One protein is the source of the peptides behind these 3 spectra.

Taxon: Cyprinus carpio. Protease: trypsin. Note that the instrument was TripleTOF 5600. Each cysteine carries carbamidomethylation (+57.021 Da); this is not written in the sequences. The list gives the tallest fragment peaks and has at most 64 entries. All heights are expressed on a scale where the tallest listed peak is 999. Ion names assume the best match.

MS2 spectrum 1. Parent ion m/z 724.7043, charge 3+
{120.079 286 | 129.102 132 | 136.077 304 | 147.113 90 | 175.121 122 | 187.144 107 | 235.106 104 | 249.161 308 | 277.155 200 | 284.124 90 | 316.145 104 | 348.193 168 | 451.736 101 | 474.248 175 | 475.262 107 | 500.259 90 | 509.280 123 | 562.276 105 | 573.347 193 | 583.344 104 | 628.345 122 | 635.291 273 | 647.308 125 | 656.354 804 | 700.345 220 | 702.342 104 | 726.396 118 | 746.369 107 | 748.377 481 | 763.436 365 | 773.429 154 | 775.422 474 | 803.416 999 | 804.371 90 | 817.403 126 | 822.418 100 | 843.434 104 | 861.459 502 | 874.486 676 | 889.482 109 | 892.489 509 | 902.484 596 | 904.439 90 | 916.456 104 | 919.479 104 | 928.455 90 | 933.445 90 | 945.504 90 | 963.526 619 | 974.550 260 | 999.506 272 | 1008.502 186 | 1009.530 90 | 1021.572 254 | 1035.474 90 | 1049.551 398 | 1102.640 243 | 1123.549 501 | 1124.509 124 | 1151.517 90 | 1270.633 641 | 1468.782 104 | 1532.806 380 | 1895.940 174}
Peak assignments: y1 +K at 147.113; y6 at 763.436; y7 +E at 892.489; y8 +A at 963.526; y9 +C at 1123.549; y9++ at 562.276; y10 +F at 1270.633; y17++ at 1008.502; b5 at 509.280; b6 +F at 656.354; b7 +F at 803.416; b8 +V at 902.484; b9 +F at 1049.551; y1-H2O at 129.102; y7-H2O at 874.486; y8-H2O at 945.504; y17-H2O++ at 999.506; b15-H2O++ at 904.439; a7 at 775.422; imm. F at 120.079; imm. Y at 136.077
Candidate: RPPSAFFVFCAEYRPTVK
Estimated probability: 0.99

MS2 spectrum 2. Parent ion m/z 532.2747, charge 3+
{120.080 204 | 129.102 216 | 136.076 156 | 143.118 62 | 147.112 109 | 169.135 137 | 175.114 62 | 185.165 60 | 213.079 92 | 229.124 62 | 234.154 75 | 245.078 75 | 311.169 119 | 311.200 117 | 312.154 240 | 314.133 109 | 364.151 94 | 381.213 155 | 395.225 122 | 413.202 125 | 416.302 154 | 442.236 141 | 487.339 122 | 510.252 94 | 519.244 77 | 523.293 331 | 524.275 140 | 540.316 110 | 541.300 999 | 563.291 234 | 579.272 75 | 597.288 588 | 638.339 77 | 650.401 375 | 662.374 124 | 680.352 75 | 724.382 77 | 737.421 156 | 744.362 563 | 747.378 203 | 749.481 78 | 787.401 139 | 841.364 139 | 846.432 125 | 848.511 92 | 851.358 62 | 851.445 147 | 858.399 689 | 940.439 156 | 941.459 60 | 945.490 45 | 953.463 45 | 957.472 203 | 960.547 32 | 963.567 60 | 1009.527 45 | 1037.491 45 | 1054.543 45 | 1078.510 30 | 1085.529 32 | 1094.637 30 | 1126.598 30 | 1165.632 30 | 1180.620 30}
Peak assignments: y1 +K at 147.112; y3 +FS at 381.213; y4 +E at 510.252; y5 +S at 597.288; y6 +F at 744.362; y7 +N at 858.399; y8 +V at 957.472; b4 at 442.236; b5 +V at 541.300; b6 +P at 638.339; b7 +V at 737.421; b8 +N at 851.445; y1-H2O at 129.102; y5-H2O at 579.272; y7-NH3 at 841.364; y8-NH3 at 940.439; y9-NH3 at 1037.491; y9-NH3++ at 519.244; b5-H2O at 523.293; b5-NH3 at 524.275; b6-NH3++ at 311.169; int(PDV) at 312.154; int(TPD) at 314.133; int(FSE) at 364.151; int(TPDV) at 413.202; imm. F at 120.080
Candidate: KTPDVPVNFSEFSK
Estimated probability: 0.99

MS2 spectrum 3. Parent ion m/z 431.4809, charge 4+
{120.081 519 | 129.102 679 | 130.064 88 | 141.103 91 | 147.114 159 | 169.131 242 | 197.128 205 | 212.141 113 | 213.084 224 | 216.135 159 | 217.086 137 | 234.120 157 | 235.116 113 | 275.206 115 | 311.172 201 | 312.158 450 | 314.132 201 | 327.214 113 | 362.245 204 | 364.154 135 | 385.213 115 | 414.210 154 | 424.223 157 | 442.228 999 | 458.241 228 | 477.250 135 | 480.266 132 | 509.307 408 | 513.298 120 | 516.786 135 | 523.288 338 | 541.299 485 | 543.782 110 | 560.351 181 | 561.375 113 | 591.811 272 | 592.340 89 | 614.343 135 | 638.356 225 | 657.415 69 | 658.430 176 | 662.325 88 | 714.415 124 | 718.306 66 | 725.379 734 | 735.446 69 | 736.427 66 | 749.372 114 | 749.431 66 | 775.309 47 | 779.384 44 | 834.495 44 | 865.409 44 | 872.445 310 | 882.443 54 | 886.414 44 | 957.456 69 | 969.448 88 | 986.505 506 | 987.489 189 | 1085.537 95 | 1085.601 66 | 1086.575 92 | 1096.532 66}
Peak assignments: y1 +K at 147.114; y2 +K at 275.206; y3 +S at 362.245; y4 +F at 509.307; y6 +SE at 725.379; y7 +F at 872.445; y8 +N at 986.505; y10++ +PV at 591.811; b4 at 442.228; b5 +V at 541.299; b6 +P at 638.356; y1-H2O at 129.102; b2-H2O at 212.141; b4-H2O at 424.223; b5-H2O at 523.288; b6-NH3++ at 311.172; int(VP) at 197.128; int(SK) at 216.135; int(PDV) at 312.158; int(PVNF) at 458.241; imm. F at 120.081
Candidate: KTPDVPVNFSEFSKK
Estimated probability: 0.99

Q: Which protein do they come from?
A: High mobility group protein B2 (LOC109066337, A0A8C2HEQ5).

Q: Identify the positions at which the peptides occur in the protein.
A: KTPDVPVNFSEFSK (52-65), KTPDVPVNFSEFSKK (52-66), RPPSAFFVFCAEYRPTVK (121-138).

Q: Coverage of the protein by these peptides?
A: Coverage by residue: 33 of 235 (14%).